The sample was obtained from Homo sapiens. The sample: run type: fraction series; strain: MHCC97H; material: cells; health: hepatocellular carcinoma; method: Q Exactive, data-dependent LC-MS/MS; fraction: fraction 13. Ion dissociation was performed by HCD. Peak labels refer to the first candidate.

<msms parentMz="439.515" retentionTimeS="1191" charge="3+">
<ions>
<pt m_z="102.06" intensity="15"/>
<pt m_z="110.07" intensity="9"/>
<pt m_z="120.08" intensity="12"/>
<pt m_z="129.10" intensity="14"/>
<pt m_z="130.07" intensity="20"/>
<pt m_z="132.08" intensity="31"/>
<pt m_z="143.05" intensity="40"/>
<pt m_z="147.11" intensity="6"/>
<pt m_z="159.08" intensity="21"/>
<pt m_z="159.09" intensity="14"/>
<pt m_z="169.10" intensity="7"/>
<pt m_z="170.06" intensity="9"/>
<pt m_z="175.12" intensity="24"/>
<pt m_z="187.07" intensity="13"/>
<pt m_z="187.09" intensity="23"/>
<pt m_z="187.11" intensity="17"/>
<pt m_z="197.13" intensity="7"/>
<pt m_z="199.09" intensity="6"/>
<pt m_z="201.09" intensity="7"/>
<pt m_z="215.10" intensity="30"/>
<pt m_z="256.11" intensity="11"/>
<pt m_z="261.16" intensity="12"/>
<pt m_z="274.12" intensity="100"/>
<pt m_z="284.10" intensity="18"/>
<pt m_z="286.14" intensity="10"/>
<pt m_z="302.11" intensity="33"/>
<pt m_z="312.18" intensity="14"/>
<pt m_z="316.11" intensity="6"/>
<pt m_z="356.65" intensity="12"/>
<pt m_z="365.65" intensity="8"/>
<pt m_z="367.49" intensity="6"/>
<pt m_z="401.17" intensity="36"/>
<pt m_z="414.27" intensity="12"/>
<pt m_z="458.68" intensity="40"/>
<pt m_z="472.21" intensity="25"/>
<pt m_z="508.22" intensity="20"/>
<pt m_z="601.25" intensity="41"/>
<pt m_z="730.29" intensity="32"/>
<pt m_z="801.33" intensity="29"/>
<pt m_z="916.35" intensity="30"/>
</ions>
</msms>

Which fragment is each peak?
102.06 = Imm-E | 110.07 = Imm-H | 159.08 = internal DA-28 | 159.09 = Imm-W | 175.12 = y1 | 187.07 = internal DA | 187.11 = internal VD-28 | 201.09 = internal AE | 215.10 = internal VD | 274.12 = a2 | 284.10 = b2-18 | 286.14 = internal VDA | 302.11 = b2 | 312.18 = y2 | 316.11 = internal DAE | 356.65 = y5-18(2+) | 365.65 = y5(2+) | 401.17 = y6(2+) | 458.68 = y7(2+) | 472.21 = y3 | 508.22 = y8(2+) | 601.25 = y4 | 730.29 = y5 | 801.33 = y6 | 916.35 = y7

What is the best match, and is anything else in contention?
{"DWVDAEEC[Carbamidomethyl]HR": "99%"}

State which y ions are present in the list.
y1, y2, y3, y4, y5, y6, y7 and y8.

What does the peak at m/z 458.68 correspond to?
The peak at m/z 458.68 is assigned to y7(2+), which represents the last 7 residues (DAEECHR), charge 2+.

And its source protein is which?
Hepatocyte growth factor-regulated tyrosine kinase substrate (HGS, O14964), residues 159 to 168.